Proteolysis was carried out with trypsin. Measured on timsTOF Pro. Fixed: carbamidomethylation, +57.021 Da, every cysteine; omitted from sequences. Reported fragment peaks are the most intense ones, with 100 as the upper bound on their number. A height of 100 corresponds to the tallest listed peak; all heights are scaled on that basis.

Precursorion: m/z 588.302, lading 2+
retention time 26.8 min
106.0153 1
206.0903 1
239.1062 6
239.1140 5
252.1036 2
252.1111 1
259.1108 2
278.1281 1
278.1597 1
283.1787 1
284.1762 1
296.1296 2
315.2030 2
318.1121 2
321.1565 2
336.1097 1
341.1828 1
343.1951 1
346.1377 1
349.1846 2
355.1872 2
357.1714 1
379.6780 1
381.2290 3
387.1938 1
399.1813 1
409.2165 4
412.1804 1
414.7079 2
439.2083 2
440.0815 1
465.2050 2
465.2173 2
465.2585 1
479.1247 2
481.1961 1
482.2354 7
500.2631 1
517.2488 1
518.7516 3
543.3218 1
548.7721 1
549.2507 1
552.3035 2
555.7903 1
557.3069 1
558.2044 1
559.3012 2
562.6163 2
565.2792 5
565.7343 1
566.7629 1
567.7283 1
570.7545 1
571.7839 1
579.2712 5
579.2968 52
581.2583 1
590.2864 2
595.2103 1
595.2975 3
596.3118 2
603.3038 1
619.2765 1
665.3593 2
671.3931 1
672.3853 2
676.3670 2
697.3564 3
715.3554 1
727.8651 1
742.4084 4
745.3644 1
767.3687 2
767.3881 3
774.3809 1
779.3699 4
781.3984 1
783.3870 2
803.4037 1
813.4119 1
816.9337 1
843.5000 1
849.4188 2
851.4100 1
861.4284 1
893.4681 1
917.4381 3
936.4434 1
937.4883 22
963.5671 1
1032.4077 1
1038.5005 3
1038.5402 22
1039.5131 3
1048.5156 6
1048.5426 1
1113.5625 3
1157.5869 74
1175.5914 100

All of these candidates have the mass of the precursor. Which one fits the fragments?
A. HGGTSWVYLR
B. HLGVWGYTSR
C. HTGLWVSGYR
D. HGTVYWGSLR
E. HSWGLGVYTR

Select C (HTGLWVSGYR). Matches among the b and y ions: 2 for A, 2 for B, 8 for C, 3 for D and 1 for E.

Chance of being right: 99%
Annotation: 482.2354 -> y4, 767.3881 -> y6 +WV, 937.4883 -> y8 +GL, 1038.5402 -> y9 +T, 239.1140 -> b2 +HT, 409.2165 -> b4 +GL, 595.2975 -> b5 +W, 781.3984 -> b7 +VS, 321.1565 -> y2-NH3, 465.2050 -> y4-NH3, 278.1281 -> b3-H2O, 579.2968 -> parent-H2O++, 1175.5914 -> parent